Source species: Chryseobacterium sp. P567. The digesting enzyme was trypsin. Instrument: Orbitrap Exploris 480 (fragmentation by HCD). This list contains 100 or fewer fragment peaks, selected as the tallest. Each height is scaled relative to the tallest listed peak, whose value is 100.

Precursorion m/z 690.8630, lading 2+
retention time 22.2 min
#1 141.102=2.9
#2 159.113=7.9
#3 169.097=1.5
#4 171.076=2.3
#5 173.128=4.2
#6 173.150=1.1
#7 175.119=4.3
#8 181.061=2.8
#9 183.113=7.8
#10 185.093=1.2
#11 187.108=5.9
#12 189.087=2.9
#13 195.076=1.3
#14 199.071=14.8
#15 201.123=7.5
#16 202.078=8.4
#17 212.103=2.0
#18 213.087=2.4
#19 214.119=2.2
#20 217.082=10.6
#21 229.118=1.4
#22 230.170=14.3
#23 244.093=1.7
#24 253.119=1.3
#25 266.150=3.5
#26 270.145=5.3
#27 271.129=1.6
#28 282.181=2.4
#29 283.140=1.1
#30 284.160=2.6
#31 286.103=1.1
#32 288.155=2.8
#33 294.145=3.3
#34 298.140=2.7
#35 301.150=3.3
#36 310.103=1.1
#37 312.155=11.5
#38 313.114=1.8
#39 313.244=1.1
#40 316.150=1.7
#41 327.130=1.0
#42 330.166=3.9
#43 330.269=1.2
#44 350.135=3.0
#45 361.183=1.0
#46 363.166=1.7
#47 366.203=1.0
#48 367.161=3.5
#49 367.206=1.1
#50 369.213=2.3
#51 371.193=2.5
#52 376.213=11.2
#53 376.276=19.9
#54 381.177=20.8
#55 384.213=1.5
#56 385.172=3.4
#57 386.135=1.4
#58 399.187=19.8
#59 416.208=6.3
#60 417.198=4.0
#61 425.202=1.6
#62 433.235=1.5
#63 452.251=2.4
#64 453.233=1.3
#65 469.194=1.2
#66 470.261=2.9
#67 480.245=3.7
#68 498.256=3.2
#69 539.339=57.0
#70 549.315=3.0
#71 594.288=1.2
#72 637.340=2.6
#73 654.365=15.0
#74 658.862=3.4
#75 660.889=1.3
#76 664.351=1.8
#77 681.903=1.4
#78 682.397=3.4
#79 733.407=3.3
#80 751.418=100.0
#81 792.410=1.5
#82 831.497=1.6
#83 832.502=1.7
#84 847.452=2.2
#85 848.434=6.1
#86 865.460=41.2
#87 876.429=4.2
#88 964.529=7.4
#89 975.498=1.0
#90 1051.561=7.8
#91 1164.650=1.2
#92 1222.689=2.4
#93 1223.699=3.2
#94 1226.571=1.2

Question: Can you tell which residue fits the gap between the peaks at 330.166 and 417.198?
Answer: That is a gap of 87.032, so it matches serine (S) (residue mass 87.032).

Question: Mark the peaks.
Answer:
376.276	y1 +K[+229.1629]
539.339	y2 +Y
654.365	y3 +D
751.418	y4 +P
865.460	y5 +N
433.235	y5 2+
964.529	y6 +V
1051.561	y7 +S
1164.650	y8 +L
217.082	b2 +ES
330.166	b3 +L
417.198	b4 +S
637.340	y3-NH3
733.407	y4-H2O
847.452	y5-H2O
848.434	y5-NH3
199.071	b2-H2O
312.155	b3-H2O
399.187	b4-H2O
498.256	b5-H2O
189.087	a2
159.113	internal SV-CO
169.097	internal SV-H2O
173.128	internal SL-CO
183.113	internal SL-H2O
185.093	internal PD-CO
187.108	internal SV
201.123	internal SL
212.103	internal NP
213.087	internal PD
214.119	internal VN
270.145	internal SLS-H2O
283.140	internal SVN-H2O
288.155	internal SLS
301.150	internal SVN
327.130	internal NPD
230.170	tag ion

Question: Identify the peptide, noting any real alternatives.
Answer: ESLSVNPDYK[+229.1629]
Certainty: near certain
Next best: none in contention

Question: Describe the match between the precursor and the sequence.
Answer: -1.5 ppm, based on a calculated m/z of 690.8641.

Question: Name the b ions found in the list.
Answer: b2, b3 and b4.